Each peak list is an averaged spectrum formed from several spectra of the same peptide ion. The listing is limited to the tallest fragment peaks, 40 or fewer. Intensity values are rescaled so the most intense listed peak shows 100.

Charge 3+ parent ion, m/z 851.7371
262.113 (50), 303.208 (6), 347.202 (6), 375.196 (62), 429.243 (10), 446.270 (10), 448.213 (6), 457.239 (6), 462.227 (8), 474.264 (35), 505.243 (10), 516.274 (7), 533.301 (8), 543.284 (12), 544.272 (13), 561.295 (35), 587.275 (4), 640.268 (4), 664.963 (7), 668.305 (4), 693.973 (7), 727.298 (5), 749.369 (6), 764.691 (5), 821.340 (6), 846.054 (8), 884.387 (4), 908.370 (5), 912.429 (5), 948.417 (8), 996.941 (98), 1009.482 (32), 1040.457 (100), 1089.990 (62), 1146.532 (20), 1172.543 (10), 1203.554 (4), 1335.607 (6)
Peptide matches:
  FNIVSPGADMSVYYPYTETDKR (0.99)
Modifications: none
Formula: C115H169N27O37S
Theoretical neutral mass: 2552.1893 Da
Species: Zea mays
Stretches of unproven order: G7-A8, D9-V12, T17-D20, K21-R22
Fragment assignments:
- y2, 303.208
- y6, 749.369
- y7, 912.429
- y8, 1009.482
- y8^2+, 505.243
- y9, 1172.543
- y10, 1335.607
- y10^2+, 668.305
- y14^2+, 884.387
- y16^2+, 948.417
- y17^2+, 996.941
- y18^2+, 1040.457
- y19^2+, 1089.990
- y20^2+, 1146.532
- y20^3+, 764.691
- y21^2+, 1203.554
- b2, 262.113
- b3, 375.196
- b4, 474.264
- b5, 561.295
- b4-17, 457.239
- b5-18, 543.284
- b5-17, 544.272
- a3, 347.202
- a4, 446.270
- a5, 533.301
- p-17^3+, 846.054

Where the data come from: The sample was sourced from Zea mays. The fragmentation method was CID.